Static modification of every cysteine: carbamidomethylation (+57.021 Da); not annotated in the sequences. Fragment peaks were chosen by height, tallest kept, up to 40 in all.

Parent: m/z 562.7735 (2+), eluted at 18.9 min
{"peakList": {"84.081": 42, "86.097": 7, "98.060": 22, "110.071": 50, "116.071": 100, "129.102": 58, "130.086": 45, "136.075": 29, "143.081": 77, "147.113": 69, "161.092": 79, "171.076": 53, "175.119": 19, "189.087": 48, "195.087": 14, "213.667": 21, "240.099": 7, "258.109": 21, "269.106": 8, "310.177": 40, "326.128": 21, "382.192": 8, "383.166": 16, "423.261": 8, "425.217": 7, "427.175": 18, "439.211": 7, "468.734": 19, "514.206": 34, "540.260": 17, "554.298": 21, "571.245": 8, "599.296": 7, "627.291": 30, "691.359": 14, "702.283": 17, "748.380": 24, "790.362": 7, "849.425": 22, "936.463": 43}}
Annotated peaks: 147.11 = y1 +K; 310.18 = y2 +Y; 423.26 = y3 +I; 554.30 = y4 +M; 691.36 = y5 +H; 748.38 = y6 +G; 849.43 = y7 +T; 425.22 = y7²⁺; 936.46 = y8 +S; 468.73 = y8²⁺; 189.09 = b2 +ST; 571.25 = b6; 702.28 = b7 +M; 129.10 = y1-H2O; 130.09 = y1-NH3; 171.08 = b2-H2O; 258.11 = b3-H2O; 161.09 = a2; 195.09 = GH internal; 269.11 = HM internal; 326.13 = GHM internal; 382.19 = HMI internal; 383.17 = STGH internal; 427.18 = TGHM internal; 439.21 = GHMI internal; 84.08 = immonium K-NH3; 86.10 = immonium L/I; 110.07 = immonium H; 136.08 = immonium Y
ID: STSTGHMIYK, 99%
Precursor error: -0.7 ppm | Share of listed intensity explained: 71% | Measured neutral mass: 1123.532 Da

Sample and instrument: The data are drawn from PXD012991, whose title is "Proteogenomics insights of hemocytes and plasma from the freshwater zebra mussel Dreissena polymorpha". Sample species: Dreissena polymorpha. Proteins were proteolysed with trypsin. The instrument used was Q Exactive.